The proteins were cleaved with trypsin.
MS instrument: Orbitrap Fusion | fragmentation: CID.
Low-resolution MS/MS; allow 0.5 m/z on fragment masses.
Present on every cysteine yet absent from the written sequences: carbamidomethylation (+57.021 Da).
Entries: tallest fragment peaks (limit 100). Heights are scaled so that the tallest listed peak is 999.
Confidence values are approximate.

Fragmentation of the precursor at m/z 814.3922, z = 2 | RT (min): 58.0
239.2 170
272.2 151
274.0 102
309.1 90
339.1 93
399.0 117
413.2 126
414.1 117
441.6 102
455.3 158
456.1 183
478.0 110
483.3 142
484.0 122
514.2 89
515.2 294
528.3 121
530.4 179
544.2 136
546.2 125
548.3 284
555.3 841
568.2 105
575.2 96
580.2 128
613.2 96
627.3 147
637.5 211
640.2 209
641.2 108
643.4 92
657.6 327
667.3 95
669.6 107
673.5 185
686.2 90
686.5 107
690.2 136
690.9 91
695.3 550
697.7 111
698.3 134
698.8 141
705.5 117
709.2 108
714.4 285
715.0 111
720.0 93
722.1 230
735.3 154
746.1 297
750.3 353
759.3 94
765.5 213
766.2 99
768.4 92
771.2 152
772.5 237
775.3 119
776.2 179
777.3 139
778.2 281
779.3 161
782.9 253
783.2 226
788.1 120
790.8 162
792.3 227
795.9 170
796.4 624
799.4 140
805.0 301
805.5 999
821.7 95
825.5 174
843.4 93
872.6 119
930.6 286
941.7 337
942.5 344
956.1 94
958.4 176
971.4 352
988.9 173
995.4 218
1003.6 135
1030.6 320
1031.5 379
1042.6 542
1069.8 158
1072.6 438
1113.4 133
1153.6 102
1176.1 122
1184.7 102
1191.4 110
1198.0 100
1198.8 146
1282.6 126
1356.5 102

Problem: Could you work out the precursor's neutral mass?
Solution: The calculation (m/z − 1.00728) × 2 returns 1626.770 Da.

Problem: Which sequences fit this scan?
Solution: QALCLAGAEAQGGEPR
Probability correct: 0.99

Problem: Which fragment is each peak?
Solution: y_2 (272.2); b_4-H2O (455.3); b_4-NH3 (456.1); y_5 (515.2); b_5-H2O (568.2); b_6-NH3 (640.2); b_6-NH3 isotope (641.2); y_6 (643.4); y_7 or b_7 (714.4); y_14²⁺ (715.0); y_15²⁺ (750.3); b_8-NH3 (768.4); parent-H2O²⁺ (805.5); y_8 (843.4); y_10 (971.4); y_11 (1042.6); b_11 (1113.4); b_12-NH3 (1153.6); b_14 (1356.5)

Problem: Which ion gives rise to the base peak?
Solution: The m/z 805.5 peak is parent-H2O²⁺, meaning the whole peptide after loss of water.